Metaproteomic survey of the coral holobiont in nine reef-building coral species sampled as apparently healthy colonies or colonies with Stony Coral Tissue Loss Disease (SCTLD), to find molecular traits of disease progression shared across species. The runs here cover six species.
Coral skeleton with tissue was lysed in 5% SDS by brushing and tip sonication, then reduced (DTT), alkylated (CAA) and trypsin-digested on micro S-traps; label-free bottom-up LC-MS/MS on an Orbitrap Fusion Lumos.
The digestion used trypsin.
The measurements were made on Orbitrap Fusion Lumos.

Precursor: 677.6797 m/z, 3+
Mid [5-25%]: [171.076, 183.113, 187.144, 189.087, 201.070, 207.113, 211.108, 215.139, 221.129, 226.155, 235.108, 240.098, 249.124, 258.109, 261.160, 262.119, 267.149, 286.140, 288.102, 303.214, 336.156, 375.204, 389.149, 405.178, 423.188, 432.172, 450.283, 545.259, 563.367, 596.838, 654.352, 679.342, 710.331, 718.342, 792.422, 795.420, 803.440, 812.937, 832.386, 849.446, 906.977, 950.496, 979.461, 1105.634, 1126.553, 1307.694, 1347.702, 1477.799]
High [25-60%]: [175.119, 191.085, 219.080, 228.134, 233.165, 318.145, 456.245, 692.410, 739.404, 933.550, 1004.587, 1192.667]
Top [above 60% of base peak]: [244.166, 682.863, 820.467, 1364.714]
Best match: MSSTFIGN[Deamidated]STAIQELFKR [99%]
Chemical formula: C89H143N23O29S; Precursor error: +1.5 ppm; Matched intensity: 69%; Backbone bonds with an ion: 16 of 17
Interpreted peaks: 1364.714 = y12+, 820.467 = y6+, 682.863 = y12++, 933.550 = y7+, 1004.587 = y8+, 739.404 = y13++, 191.085 = a2+, 1192.667 = y10+, 175.119 = y1+, 318.145 = internal-STF-H2O, 692.410 = y5+, 219.080 = b2+, 233.165 = internal-FI-CO, 1105.634 = y9+, 812.937 = y14++, 1477.799 = y13+, 450.283 = y3+, 1307.694 = y11+, 563.367 = y4+, 258.109 = internal-QE, 950.496 = y17++, 288.102 = b3-H2O+, 221.129 = internal-TF-CO, 249.124 = internal-TF, 596.838 = y10++, 389.149 = b4-H2O+, 303.214 = y2+, 803.440 = y6-NH3+, 171.076 = internal-ST-H2O, 906.977 = y16++, 336.156 = internal-STF, 423.188 = internal-SSTF, 201.070 = b2-H2O+, 261.160 = internal-FI, 240.098 = internal-QE-H2O, 286.140 = internal-IGN[Deamidated], 189.087 = internal-ST, 654.352 = y11++